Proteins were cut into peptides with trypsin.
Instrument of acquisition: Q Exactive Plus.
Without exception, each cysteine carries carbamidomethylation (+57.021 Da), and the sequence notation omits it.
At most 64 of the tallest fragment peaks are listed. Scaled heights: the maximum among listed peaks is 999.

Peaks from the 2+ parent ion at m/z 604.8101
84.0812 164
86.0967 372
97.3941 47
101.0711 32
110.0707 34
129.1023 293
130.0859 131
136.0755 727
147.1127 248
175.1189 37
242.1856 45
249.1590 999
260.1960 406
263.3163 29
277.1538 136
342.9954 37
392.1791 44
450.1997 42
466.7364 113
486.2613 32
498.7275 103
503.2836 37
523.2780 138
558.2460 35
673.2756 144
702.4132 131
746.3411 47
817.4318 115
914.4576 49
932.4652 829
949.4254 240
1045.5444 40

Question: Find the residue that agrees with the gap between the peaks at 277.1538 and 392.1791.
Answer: Here the gap is 115.0253, a match for aspartate (D) with its residue mass of 115.0269.

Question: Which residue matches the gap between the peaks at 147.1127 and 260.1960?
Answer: A residue mass of 113.0841, that of leucine or isoleucine (L/I), matches the observed gap of 113.0833.

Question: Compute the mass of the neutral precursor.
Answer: 1207.606 Da, from (m/z − 1.00728) × 2.

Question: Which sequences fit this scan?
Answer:
#1 YIDDAKQDLK (99%)

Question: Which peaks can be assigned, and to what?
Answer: 84.0812 imm K-NH3 | 86.0967 imm L/I | 101.0711 imm Q | 129.1023 y1-H2O | 130.0859 y1-NH3 | 136.0755 imm Y | 147.1127 y1 | 242.1856 y2-H2O | 249.1590 a2 | 260.1960 y2 | 277.1538 b2 | 392.1791 b3 | 466.7364 y8^2 | 486.2613 y4-NH3 | 503.2836 y4 | 523.2780 y9^2 | 702.4132 y6 | 817.4318 y7 | 914.4576 y8-H2O | 932.4652 y8 | 949.4254 b8 | 1045.5444 y9